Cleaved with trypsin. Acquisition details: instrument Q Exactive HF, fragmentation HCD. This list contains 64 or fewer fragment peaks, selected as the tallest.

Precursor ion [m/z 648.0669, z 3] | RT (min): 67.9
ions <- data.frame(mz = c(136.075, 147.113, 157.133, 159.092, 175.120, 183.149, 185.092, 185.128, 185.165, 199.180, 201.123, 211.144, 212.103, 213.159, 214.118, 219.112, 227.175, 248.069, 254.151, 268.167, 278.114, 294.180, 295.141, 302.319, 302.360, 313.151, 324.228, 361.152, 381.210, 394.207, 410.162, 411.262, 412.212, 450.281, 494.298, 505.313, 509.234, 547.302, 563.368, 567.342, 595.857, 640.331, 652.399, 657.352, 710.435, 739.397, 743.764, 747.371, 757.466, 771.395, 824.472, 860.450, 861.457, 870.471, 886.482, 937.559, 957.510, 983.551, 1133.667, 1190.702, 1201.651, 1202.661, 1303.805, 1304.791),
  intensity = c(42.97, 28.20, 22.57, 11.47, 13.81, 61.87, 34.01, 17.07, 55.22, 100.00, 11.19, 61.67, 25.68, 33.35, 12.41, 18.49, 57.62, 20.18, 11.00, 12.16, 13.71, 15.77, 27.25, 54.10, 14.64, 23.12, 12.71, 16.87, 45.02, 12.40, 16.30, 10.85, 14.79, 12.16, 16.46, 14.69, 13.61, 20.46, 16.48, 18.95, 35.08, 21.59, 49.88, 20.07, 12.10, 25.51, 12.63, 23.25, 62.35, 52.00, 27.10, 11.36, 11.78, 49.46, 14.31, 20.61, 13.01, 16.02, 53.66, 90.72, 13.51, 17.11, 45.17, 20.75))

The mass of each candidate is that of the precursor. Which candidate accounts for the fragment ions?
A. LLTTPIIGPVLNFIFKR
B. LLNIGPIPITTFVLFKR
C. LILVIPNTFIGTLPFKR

A. b and y ions matched to peaks: 14 for A, 4 for B and 3 for C.

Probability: 99%
Fragment annotation:
a2+ 199.180
y10+ 1190.702
y13++ 757.466
b2+ 227.175
y9+ 1133.667
y11++ 652.399
y11+ 1303.805
y10++ 595.857
y6+ 824.472
y7+ 937.559
y9++ 567.342
y4+ 563.368
y1+ 175.120
internal PII 324.228
y3+ 450.281
internal IGP 268.167
y5+ 710.435
internal GPV 254.151
b4-H2O+ 411.262
Apparently also in the isolation window: VLDPNTVFALVNYISFK [z=3] - y1+ 147.113, b2+ 213.159, y2+ 294.180, y3+ 381.210, y4+ 494.298, b6+ 640.331, b7+ 739.397, y7+ 870.471, y8+ 983.551